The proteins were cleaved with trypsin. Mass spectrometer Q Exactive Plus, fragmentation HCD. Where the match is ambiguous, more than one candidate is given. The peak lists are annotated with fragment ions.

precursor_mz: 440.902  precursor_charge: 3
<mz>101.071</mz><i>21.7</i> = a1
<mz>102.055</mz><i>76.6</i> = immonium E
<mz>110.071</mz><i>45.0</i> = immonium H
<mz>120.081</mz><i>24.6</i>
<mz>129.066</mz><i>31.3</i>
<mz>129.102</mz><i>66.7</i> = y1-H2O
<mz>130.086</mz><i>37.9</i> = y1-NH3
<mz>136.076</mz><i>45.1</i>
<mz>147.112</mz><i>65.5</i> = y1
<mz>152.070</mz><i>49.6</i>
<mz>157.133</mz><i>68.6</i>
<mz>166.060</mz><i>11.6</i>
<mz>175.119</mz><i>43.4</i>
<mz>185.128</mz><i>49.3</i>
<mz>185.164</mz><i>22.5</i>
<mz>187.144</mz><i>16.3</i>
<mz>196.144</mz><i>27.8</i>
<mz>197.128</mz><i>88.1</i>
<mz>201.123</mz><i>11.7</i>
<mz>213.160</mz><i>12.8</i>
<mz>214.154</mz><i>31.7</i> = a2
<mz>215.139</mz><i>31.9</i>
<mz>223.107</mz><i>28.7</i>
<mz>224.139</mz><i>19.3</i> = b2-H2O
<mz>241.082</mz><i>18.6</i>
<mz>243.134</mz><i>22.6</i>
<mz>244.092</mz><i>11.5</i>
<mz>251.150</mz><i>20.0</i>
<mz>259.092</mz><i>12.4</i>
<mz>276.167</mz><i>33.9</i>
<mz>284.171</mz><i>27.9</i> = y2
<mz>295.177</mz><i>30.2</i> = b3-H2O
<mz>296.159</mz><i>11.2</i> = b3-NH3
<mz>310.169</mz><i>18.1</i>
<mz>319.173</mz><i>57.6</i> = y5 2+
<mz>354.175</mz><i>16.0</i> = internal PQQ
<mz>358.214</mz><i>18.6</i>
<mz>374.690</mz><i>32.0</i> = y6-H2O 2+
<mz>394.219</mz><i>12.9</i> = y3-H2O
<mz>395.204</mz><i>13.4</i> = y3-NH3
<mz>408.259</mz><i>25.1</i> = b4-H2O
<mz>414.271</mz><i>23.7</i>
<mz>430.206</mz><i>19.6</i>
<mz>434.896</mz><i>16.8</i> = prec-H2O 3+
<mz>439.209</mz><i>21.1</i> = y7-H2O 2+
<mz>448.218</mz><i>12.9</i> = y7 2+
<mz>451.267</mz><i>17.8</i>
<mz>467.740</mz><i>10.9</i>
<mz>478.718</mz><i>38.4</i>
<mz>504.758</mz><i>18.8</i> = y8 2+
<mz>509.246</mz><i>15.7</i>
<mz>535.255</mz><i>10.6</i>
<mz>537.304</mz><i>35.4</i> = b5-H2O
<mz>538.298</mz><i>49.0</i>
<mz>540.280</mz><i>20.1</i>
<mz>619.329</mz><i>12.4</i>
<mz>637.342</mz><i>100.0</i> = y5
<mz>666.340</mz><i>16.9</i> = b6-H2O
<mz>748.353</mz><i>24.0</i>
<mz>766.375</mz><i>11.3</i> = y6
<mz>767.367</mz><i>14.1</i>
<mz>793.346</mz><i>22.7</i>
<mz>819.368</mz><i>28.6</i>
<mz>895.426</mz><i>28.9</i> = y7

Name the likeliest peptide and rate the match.
- QIALEEPQQHK (high)

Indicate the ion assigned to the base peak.
The ion y5 accounts for m/z 637.342: the last 5 residues (PQQHK), charge 1+.

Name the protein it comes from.
NADH:ubiquinone reductase (non-electrogenic) (AXG93_4031s1450, A0A176WFG8), residues 182 to 192 (other genes whose proteins hold it: 1).

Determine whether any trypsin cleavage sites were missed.
Missed sites: 0.

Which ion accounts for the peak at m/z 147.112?
You are looking at y1 at m/z 147.112, which corresponds to the last residue (K), charge 1+.